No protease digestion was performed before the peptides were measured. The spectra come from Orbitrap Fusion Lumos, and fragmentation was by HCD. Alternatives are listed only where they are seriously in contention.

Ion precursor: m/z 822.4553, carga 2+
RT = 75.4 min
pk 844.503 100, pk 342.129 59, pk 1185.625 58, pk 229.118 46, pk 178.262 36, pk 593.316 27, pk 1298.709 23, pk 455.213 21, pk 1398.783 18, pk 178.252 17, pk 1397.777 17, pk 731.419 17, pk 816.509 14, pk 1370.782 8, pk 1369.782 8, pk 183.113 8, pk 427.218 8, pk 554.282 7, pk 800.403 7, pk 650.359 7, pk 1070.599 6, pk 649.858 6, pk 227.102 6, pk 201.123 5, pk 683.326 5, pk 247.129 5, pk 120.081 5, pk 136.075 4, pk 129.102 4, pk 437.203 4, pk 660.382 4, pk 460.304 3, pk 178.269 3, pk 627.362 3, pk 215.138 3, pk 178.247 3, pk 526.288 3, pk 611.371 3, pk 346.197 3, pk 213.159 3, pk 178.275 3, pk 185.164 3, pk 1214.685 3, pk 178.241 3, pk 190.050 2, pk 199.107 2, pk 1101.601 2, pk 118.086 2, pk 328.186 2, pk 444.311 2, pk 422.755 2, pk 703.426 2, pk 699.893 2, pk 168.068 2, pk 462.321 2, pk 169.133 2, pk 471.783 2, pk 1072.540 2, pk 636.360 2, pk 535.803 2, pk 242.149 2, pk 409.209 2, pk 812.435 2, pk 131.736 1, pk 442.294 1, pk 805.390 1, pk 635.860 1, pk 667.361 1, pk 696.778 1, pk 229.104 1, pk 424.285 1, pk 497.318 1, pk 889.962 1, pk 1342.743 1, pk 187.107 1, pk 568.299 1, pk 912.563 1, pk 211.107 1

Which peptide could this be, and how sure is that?
IGARVYALPEDLVEV
ID confidence: very strong

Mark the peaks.
118.086 (y1), 247.129 (y2), 346.197 (y3), 800.403 (y7), 242.149 (b3), 497.318 (b5), 660.382 (b6), 731.419 (b7), 844.503 (b8), 422.755 (b8++), 1070.599 (b10), 535.803 (b10++), 1185.625 (b11), 593.316 (b11++), 1298.709 (b12), 649.858 (b12++), 1397.777 (b13), 229.118 (y2-H2O), 328.186 (y3-H2O), 703.426 (a7), 816.509 (a8), 1369.782 (a13), 185.164 (internal LV-CO), 199.107 (internal PE-CO), 213.159 (internal LV), 227.102 (internal PE), 342.129 (internal PED), 455.213 (internal LPED), 554.282 (internal PEDLV), 683.326 (internal PEDLVE), 136.075 (imm(Y)), 650.359 (b12++ M+1), 1370.782 (a13 M+1), 1398.783 (b13 M+1)

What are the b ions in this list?
b3, b5, b6, b7, b8, b10, b11, b12 and b13.

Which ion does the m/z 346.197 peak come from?
m/z 346.197 corresponds to y3, i.e. the last 3 residues (VEV), charge 1+.